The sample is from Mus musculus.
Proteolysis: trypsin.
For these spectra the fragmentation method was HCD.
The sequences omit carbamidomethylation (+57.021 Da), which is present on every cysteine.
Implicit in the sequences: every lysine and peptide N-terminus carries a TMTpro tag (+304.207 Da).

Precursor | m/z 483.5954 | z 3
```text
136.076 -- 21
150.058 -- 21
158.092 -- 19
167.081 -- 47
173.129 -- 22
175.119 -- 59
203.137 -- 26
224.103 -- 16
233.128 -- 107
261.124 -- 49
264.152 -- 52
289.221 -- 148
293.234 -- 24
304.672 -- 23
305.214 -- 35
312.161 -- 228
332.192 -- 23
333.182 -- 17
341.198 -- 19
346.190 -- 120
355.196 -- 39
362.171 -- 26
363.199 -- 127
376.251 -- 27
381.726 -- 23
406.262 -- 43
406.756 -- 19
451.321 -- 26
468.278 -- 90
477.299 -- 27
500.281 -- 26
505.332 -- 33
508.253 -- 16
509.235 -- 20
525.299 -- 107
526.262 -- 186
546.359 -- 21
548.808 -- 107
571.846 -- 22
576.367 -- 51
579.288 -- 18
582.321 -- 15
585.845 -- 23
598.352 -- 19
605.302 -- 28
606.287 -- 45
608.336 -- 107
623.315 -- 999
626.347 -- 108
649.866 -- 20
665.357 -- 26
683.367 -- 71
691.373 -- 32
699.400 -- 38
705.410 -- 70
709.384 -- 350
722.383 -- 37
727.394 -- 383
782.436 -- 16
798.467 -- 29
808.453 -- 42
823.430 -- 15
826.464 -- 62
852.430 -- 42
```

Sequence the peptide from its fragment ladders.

The neutral mass calculated from the precursor m/z 483.5954 and charge 3+ is 1447.764 Da.

y ladder as read from the C-terminus, with water plus a proton (19.018) as the base:
y1 175.119: +156.101 = R
y3 363.199: +188.080 = a gap that fits G + M, or S + T (order open)
y4 526.262: +163.063 = Y
y5 623.315: +97.053 = P
y6 722.383: +99.068 = V
y7 823.430: +101.047 = T
Going from the last y ion to the whole peptide (MH+): 625.34 = an open gap

b ladder, read from the N-terminal end, beginning with a proton (1.007):
b1 468.278: +467.271 = Y with the terminal +304.21
b2 525.299: +57.021 = G
b3 626.347: +101.048 = T
b4 727.394: +101.047 = T
b5 826.464: +99.070 = V

The steps fix YGTTVPY<gap 188.080>R, where a mass stands for residues that they leave open.

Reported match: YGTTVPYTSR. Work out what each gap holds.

188.080: TS, 188.080 by calculation
The whole peptide comes to 1447.763 Da, against 1447.764 measured.

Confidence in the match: high
Peak assignments: 623.315 (y5) | 727.394 (b4) | 709.384 (b4-H2O) | 312.161 (y5++) | 526.262 (y4) | 363.199 (y3) | 626.347 (b3) | 233.128 (int(PY-CO)) | 525.299 (b2) | 608.336 (b3-H2O) | 468.278 (b1) | 826.464 (b5) | 175.119 (y1) | 261.124 (int(PY)) | 606.287 (y5-NH3) | 808.453 (b5-H2O) | 699.400 (a4) | 722.383 (y6) | 305.214 (intact tag) | 798.467 (a5) | 605.302 (y5-H2O) | 362.171 (int(PYT)) | 136.076 (Y immonium) | 509.235 (y4-NH3) | 598.352 (a3) | 158.092 (y1-NH3) | 508.253 (y4-H2O) | 823.430 (y7)